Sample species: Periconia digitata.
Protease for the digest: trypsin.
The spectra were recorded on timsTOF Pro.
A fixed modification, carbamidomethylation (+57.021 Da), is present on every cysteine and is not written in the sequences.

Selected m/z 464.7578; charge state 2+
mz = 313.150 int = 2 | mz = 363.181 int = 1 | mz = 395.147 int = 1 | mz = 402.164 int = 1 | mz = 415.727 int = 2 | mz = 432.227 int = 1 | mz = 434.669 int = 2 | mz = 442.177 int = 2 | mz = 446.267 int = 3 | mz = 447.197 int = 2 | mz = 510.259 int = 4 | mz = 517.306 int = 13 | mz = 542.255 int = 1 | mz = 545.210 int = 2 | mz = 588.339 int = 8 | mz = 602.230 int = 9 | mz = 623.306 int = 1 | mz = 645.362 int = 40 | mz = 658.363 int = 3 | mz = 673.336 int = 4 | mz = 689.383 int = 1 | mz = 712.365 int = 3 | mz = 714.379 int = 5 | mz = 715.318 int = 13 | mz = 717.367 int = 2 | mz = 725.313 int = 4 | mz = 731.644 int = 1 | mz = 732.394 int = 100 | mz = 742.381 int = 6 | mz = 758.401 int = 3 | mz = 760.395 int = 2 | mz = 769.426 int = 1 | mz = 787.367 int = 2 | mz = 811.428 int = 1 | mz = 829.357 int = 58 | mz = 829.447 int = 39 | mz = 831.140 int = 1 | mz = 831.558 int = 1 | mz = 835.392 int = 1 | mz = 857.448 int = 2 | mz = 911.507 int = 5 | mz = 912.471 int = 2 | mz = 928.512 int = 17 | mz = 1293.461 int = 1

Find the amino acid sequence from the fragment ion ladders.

The precursor at m/z 464.7578, charge 2+, has a neutral mass of 927.501 Da.

y series, read from the C-terminus, beginning at water plus a proton (19.018):
y ion 446.267: +427.249 = a gap (residues unknown)
y ion 517.306: +71.039 = A
y ion 588.339: +71.033 = A
y ion 645.362: +57.023 = G
y ion 732.394: +87.032 = S
y ion 829.447: +97.053 = P
Going from the last y ion to the whole peptide (MH+): 99.06 = V

Partial sequence: VPSGAA[gap 427.249].

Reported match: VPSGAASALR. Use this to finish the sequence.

427.249 = SALR (calculated 427.254)
Its calculated mass is 927.514 Da, and the precursor gives 927.501.

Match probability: 99%
Matched peaks: 446.267 y4, 517.306 y5, 588.339 y6, 645.362 y7, 732.394 y8, 829.447 y9, 714.379 y8-H2O, 811.428 y9-H2O, 623.306 b8-H2O, 928.512 precursor, 313.150 internal PSGA